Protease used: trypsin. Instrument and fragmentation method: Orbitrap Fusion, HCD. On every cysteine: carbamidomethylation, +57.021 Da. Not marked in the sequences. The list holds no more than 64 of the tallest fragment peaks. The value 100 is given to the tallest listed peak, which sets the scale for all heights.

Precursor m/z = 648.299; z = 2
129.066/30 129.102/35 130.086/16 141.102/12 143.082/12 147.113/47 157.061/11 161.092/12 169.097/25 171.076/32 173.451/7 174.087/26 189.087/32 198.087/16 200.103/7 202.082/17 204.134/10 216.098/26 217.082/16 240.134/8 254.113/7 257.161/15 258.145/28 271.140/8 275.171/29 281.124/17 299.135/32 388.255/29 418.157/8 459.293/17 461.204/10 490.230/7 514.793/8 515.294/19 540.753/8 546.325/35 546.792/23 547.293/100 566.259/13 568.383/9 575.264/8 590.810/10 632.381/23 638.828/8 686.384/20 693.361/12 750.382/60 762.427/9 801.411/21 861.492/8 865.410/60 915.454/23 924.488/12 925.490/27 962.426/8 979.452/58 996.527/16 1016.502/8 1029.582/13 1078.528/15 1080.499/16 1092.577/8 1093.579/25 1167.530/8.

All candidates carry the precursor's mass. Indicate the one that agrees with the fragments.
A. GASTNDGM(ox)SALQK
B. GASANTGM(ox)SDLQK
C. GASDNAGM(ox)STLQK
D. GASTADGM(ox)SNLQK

Chosen: A (GASTNDGM(ox)SALQK). Matched fragment ions of the b and y series: 15 for A, 8 for B, 8 for C and 10 for D.

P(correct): 0.99
Fragment matches:
| m/z | ion |
|---|---|
| 129.066 | b2+ |
| 129.102 | y1-H2O+ |
| 130.086 | y1-NH3+ |
| 147.113 | y1+ |
| 161.092 | int(ST-CO) |
| 171.076 | int(ST-H2O) |
| 189.087 | int(ST) |
| 198.087 | b3-H2O+ |
| 216.098 | b3+ |
| 257.161 | y2-H2O+ |
| 258.145 | y2-NH3+ |
| 275.171 | y2+ |
| 299.135 | b4-H2O+ |
| 388.255 | y3+ |
| 418.157 | int(STND) |
| 459.293 | y4+ |
| 490.230 | y9++ |
| 540.753 | y10++ |
| 546.325 | y5+ |
| 575.264 | y11-H2O++ |
| 686.384 | y7-CH4SO+ |
| 693.361 | y6+ |
| 750.382 | y7+ |
| 801.411 | y8-CH4SO+ |
| 865.410 | y8+ |
| 915.454 | y9-CH4SO+ |
| 962.426 | y9-NH3+ |
| 979.452 | y9+ |
| 1016.502 | y10-CH4SO+ |
| 1080.499 | y10+ |
| 1167.530 | y11+ |